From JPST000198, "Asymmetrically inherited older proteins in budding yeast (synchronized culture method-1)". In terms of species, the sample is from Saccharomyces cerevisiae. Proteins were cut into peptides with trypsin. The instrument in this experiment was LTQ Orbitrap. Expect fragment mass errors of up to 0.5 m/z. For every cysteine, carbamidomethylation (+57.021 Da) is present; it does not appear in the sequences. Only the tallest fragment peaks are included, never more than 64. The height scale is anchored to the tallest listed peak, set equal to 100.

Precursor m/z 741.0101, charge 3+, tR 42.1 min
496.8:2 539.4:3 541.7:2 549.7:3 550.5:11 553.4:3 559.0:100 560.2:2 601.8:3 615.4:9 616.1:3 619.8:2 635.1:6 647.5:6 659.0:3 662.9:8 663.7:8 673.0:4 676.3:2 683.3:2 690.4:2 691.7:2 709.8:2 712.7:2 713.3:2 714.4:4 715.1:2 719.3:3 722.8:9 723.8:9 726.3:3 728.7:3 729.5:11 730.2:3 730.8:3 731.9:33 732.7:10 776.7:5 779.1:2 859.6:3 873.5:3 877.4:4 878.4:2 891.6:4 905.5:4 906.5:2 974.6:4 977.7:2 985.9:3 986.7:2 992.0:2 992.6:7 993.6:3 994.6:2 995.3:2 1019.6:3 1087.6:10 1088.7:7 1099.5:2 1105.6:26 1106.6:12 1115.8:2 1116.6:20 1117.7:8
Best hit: EKFACQIDIPNEENNNASK
Reliability: 0.99
Chemical formula: C92H145N27O35S
Monoisotopic mass: 2220.0117 Da
Mass error: -1.5 ppm
Cleavages seen: 8 of 18
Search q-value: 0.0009
Protein match: Protein SCP160 (SCP160, P06105)
Species: Saccharomyces cerevisiae
Measured neutral mass: 2220.008 Da
Marked peaks:
b9++ 553.4
y10++ 559.0
y11++ 615.4
y6 647.5
b11++ 659.0
y12++ 673.0
y13++ 729.5
y15++ 873.5
y8 905.5
y8 iso1 906.5
b8 992.6
b8 iso1 993.6
y9 1019.6
b9-H2O 1087.6
b9 1105.6
b9 iso1 1106.6
y10 1116.6
y10 iso1 1117.7